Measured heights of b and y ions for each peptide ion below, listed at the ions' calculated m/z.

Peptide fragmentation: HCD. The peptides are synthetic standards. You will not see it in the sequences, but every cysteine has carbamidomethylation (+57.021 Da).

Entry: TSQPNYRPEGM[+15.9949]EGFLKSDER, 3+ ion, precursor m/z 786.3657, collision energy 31
175.119/15 [y_1]
189.087/13 [b_2]
304.162/100 [y_2]
317.146/6 [b_3]
374.203/2 [y_6++]
419.188/2 [y_3]
476.248/4 [y_8++]
506.221/12 [y_4]
634.315/14 [y_5]
747.400/11 [y_6]
755.846/3 [y_13++]
951.489/8 [y_8]
972.449/8 [y_16++]
1020.976/67 [y_17++]
1027.468/10 [b_18++]

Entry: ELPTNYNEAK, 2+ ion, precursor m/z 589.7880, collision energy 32
147.113/4 [y_1]
218.150/10 [y_2]
243.134/8 [b_2]
347.193/2 [y_3]
461.235/6 [y_4]
468.725/100 [y_8++]
624.299/9 [y_5]
738.342/25 [y_6]
839.389/32 [y_7]
936.442/48 [y_8]

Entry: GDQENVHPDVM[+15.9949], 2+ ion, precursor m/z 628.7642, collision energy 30
166.053/100 [y_1]
173.056/29 [b_2]
265.122/15 [y_2]
301.114/21 [b_3]
430.157/14 [b_4]
477.201/81 [y_4]
614.260/44 [y_5]
713.329/20 [y_6]
780.327/19 [b_7]
827.372/54 [y_7]
956.414/38 [y_8]
992.407/10 [b_9]
1091.475/26 [b_10]

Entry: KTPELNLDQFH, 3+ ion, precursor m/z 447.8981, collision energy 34
156.077/100 [y_1]
228.626/2 [b_4++]
230.150/10 [b_2]
303.145/41 [y_2]
327.203/5 [b_3]
330.161/2 [y_5++]
431.204/8 [y_3]
456.245/37 [b_4]
520.275/3 [b_9++]
546.231/41 [y_4]
569.329/11 [b_5]
659.315/12 [y_5]
683.372/8 [b_6]
773.358/5 [y_6]

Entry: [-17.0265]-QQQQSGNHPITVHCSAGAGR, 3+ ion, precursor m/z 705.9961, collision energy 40
175.119/18 [y_1]
232.140/3 [y_2]
240.098/71 [b_2]
303.178/4 [y_3]
360.199/18 [y_4]
368.156/56 [b_3]
408.182/43 [y_8++]
431.236/20 [y_5]
457.717/4 [y_9++]
496.215/9 [b_4]
508.241/5 [y_10++]
518.268/54 [y_6]
564.783/3 [y_11++]
613.309/27 [y_12++]
678.299/100 [y_7]
681.838/6 [y_13++]
767.371/4 [y_15++]
810.887/8 [y_16++]
815.358/63 [y_8]
891.370/9 [b_8]
914.426/21 [y_9]
971.435/4 [b_19++]
1015.474/31 [y_10]
1128.558/13 [y_11]
1225.611/69 [y_12]

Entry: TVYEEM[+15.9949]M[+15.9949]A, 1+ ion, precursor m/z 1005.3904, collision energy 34
201.123/38 [b_2]
237.090/74 [y_2]
364.187/17 [b_3]
384.126/100 [y_3]
493.229/10 [b_4]
513.168/10 [y_4]
622.272/12 [b_5]
805.274/11 [y_6]

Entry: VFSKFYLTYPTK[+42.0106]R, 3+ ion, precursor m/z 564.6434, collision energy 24
247.144/7 [b_2]
272.166/48 [y_4++]
353.698/12 [y_5++]
446.272/7 [y_3]
493.771/4 [b_8++]
543.325/100 [y_4]
609.340/1 [b_5]
706.388/17 [y_5]
723.393/18 [y_11++]
772.403/5 [b_6]
796.927/7 [y_12++]
807.436/9 [y_6]
885.487/11 [b_7]
986.535/24 [b_8]
1149.598/6 [b_9]
1230.652/1 [y_9]